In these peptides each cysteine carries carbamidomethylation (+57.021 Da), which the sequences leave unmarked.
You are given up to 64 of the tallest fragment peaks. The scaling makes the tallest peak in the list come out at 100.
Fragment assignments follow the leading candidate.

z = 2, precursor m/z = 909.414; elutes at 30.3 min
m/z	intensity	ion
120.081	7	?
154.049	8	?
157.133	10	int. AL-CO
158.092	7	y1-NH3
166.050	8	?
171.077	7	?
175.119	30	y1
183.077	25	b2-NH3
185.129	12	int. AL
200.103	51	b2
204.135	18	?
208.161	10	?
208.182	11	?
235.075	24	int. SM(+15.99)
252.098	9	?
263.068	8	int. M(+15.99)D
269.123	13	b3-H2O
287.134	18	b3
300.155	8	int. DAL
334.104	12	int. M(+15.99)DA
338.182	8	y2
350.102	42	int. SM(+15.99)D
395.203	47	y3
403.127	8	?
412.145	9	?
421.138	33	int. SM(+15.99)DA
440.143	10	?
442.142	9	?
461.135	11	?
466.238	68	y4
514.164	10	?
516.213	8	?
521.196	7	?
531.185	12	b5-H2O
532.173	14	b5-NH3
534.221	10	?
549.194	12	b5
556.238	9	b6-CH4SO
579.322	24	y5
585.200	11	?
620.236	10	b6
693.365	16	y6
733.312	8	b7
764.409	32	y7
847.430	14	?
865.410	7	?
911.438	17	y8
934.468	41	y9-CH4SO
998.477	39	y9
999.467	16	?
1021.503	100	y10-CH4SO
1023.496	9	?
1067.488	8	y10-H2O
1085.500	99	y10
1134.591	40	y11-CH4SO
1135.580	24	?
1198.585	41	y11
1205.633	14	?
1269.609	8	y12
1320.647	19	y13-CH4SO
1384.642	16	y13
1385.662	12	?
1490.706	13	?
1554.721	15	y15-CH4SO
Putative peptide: AQSM(+15.99)DALSSM(+15.99)ANIAGYR
Estimated confidence: secure
Elemental formula: C73H120N22O28S2 | Monoisotopic mass: 1816.8084 Da | Matched intensity: 78% | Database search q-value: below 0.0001 | Residues the ladder does not order: A1-Q2

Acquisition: Protein digestion was performed with trypsin. Instrument: Q Exactive, HCD.